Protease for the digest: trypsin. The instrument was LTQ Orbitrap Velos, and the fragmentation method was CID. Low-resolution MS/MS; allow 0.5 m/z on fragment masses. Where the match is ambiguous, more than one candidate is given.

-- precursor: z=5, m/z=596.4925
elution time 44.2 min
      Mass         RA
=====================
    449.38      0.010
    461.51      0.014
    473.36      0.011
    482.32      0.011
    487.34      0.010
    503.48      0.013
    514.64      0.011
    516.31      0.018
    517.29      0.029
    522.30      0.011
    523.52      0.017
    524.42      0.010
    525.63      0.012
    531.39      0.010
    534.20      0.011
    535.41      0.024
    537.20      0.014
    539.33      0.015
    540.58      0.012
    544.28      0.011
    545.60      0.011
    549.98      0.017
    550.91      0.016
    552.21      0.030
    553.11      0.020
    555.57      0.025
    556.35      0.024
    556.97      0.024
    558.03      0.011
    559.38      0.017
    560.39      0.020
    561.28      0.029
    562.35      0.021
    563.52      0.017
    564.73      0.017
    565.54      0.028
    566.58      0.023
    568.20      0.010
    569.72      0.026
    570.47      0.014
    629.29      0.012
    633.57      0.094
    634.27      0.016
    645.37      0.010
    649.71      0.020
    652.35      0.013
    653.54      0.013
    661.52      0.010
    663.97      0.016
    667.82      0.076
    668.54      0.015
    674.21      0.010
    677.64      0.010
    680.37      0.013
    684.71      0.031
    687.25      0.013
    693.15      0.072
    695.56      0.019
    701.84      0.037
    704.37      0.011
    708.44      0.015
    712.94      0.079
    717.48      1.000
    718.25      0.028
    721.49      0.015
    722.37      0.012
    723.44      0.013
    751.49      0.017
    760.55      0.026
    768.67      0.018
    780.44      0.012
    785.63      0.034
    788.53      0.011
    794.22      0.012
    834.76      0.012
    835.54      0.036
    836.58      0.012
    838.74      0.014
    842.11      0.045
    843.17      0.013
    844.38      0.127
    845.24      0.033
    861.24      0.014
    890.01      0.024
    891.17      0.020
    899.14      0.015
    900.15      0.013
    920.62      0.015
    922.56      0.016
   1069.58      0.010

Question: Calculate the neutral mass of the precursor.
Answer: The value is 2977.426 Da, the product of (m/z − 1.00728) and 5.

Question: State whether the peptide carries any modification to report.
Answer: Modifications to report: none.

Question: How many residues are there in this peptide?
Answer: Its length is 26 residues.

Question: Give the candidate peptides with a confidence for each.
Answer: IPTHPETEQPKGFGYVQFSNMEDAKK
P(correct): 99%
Competing matches: none close

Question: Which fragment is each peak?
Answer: y22³⁺ = 844.38 | b15²⁺ = 842.11 | y7 = 835.54 | b9²⁺ = 517.29 | b14²⁺ = 760.55 | y9²⁺ = 535.41 | y7 13C = 836.58

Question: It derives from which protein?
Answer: Nuclear localization sequence-binding protein (NSR1, P27476), residues 298 to 323.

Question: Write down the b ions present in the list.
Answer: b9, b14 and b15.